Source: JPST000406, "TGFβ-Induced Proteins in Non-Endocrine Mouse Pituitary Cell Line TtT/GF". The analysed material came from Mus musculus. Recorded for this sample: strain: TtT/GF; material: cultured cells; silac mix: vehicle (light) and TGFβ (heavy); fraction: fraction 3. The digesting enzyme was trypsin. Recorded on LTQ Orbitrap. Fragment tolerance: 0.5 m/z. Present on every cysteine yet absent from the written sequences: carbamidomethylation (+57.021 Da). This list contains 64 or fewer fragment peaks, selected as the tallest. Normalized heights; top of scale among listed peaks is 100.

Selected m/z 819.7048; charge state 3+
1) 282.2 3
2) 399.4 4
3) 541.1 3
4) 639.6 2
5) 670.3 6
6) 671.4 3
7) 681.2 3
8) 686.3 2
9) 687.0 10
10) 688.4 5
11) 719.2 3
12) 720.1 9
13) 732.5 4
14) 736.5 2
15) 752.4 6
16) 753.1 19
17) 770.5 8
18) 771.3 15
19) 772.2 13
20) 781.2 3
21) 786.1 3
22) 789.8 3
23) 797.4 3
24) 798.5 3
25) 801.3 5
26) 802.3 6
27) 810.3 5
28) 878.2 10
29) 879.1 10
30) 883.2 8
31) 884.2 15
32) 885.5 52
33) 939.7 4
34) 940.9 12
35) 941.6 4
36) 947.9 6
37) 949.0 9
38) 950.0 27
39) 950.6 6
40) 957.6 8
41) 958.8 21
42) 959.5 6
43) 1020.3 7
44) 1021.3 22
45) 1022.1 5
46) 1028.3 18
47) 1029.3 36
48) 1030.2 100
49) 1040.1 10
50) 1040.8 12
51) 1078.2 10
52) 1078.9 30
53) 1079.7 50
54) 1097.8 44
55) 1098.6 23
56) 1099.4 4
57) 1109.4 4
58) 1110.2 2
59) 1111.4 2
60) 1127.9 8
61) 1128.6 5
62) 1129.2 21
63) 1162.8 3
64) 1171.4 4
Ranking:
1. VTVVCEPEDYAGVAAEMHGSDSK(+6.02)	0.90
Chemical formula: C96[13C]6H159N27O39S2
Calculated monoisotopic mass: 2456.0931 Da
Error: -0.2 ppm
Intensity explained: 48%
Order not fixed by the main ion series: V1-T2, P7-D9, Y10-K23
Matched peaks: 282.2 b3-18 | 399.4 b4 | 670.3 b6-18 | 671.4 b6-18 iso1 | 687.0 y19^3 | 688.4 b6 | 720.1 y20^3 | 753.1 y21^3 | 878.2 y8-18 | 885.5 y17^2 | 940.9 y18-18^2 | 950.0 y18^2 | 1029.3 b9 | 1030.2 y19^2 | 1079.7 y20^2 | 1129.2 y21^2